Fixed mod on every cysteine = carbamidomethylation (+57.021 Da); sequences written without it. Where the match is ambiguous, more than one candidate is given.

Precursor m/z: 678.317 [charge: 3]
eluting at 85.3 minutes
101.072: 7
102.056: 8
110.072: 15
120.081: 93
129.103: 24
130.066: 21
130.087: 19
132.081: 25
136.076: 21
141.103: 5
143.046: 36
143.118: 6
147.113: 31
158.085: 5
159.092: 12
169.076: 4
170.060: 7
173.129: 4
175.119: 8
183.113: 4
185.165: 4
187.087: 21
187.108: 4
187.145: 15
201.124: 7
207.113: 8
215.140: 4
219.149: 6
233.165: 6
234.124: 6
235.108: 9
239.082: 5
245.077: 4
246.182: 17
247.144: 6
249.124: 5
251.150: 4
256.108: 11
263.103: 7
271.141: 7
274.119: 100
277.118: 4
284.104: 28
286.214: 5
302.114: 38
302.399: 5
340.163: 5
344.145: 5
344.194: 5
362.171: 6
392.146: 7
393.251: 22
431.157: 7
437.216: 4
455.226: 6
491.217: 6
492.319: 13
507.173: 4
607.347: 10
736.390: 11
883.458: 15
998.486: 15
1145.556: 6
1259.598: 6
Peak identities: [(147.113, "y1"), (246.182, "y2"), (393.251, "y3"), (492.319, "y4"), (607.347, "y5"), (736.390, "y6"), (883.458, "y7"), (998.486, "y8"), (1145.556, "y9"), (1259.598, "y10"), (302.114, "b2"), (431.157, "b3"), (129.103, "y1-18"), (130.087, "y1-17"), (284.104, "b2-18"), (274.119, "a2"), (219.149, "internal VF-28"), (235.108, "internal FD-28"), (245.077, "internal ED"), (247.144, "internal VF"), (249.124, "internal FE-28"), (263.103, "internal FD"), (277.118, "internal FE"), (344.145, "internal EDV"), (344.194, "internal TK(gg)"), (362.171, "internal DVF"), (392.146, "internal DFE"), (491.217, "internal FEDV"), (507.173, "internal DFED"), (102.056, "imm E"), (120.081, "imm F"), (159.092, "imm W")]
Likeliest peptide: DWETK(gg)NFDFEDVFVK
Certainty: 99%
Alternatives: none
PTMs: a diglycine remnant of ubiquitin on K5
Formula: C94H129N21O30
Share of listed intensity explained: 65%
Source protein: NADH dehydrogenase [ubiquinone] 1 alpha subcomplex subunit 9, mitochondrial (NDUFA9, Q16795)
Position in protein: 133-147
Organism: Homo sapiens
Order taken from the database: D1-W2, T4-K5

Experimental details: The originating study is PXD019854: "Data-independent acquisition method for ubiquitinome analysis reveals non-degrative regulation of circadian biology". The sample under study is from Homo sapiens. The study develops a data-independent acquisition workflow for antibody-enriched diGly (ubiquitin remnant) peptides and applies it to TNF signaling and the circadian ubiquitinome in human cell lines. Recorded for this sample: strain: U2OS; material: cells; treatment: MG132 (proteasome inhibitor); dose: 10 µM; time: 4 h; medium: DMEM with 10% fetal bovine serum; extract: diGly (K-ε-GG) antibody enrichment; fraction: pool P2. Proteolysis: trypsin. Spectra were acquired by HCD fragmentation; the instrument was Q Exactive.